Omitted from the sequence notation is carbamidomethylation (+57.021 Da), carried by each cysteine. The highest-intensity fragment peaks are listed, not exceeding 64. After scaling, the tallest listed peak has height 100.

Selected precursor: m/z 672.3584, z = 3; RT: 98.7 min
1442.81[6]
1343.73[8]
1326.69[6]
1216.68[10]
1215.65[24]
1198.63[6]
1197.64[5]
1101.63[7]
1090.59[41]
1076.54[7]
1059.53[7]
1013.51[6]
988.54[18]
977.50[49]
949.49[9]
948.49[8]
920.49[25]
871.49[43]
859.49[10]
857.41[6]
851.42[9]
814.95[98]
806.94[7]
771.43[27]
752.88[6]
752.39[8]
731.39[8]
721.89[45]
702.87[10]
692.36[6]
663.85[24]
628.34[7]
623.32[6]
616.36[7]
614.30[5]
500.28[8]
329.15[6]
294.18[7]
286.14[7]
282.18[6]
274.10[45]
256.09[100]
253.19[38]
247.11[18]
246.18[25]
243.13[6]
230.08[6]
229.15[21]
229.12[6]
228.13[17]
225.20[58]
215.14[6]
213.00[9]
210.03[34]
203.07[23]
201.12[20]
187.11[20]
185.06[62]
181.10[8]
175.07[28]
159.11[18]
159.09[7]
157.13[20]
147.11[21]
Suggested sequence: DSALSVVQNLEKDLQEVK
Confidence: 99%
Monoisotopic mass: 2014.0582 Da | Error: -2.4 ppm | Intensity explained: 62% | Bonds covered: 14 of 17 | Source protein: Talin-1 (TLN1, Q9Y490) | Position in protein: 1051-1068 | Taxon: Homo sapiens | Observed mass: 2014.053 Da | Order not shown by the fragments: D1-S2, L14-E16
Identified fragments:
1442.81[6] (y12+)
1343.73[8] (y11+)
1326.69[6] (y11-NH3+)
1216.68[10] (?)
1215.65[24] (y10+)
1198.63[6] (y10-NH3+)
1197.64[5] (y10-H2O+)
1101.63[7] (y9+)
1090.59[41] (?)
1076.54[7] (?)
1059.53[7] (?)
1013.51[6] (?)
988.54[18] (y8+)
977.50[49] (?)
949.49[9] (?)
948.49[8] (?)
920.49[25] (?)
871.49[43] (y15++)
859.49[10] (y7+)
857.41[6] (?)
851.42[9] (?)
814.95[98] (y14++)
806.94[7] (?)
771.43[27] (y13++)
752.88[6] (?)
752.39[8] (?)
731.39[8] (y6+)
721.89[45] (y12++)
702.87[10] (?)
692.36[6] (?)
663.85[24] (y11-NH3++)
628.34[7] (?)
623.32[6] (?)
616.36[7] (y5+)
614.30[5] (?)
500.28[8] (?)
329.15[6] (?)
294.18[7] (?)
286.14[7] (?)
282.18[6] (?)
274.10[45] (b3+)
256.09[100] (b3-H2O+)
253.19[38] (?)
247.11[18] (?)
246.18[25] (y2+)
243.13[6] (internal LE)
230.08[6] (?)
229.15[21] (y2-NH3+)
229.12[6] (internal DL)
228.13[17] (internal VQ)
225.20[58] (?)
215.14[6] (internal LE-CO)
213.00[9] (?)
210.03[34] (?)
203.07[23] (b2+)
201.12[20] (internal LS)
187.11[20] (internal SV)
185.06[62] (b2-H2O+)
181.10[8] (?)
175.07[28] (a2+)
159.11[18] (internal SV-CO)
159.09[7] (?)
157.13[20] (?)
147.11[21] (y1+)

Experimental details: organism=Homo sapiens. Experimental condition: material: lung tissue; clinical group: lung adenocarcinoma tumor; method: nanoLC-MS/MS, Q Exactive Plus, data-dependent, label-free. Fragmentation was carried out by HCD.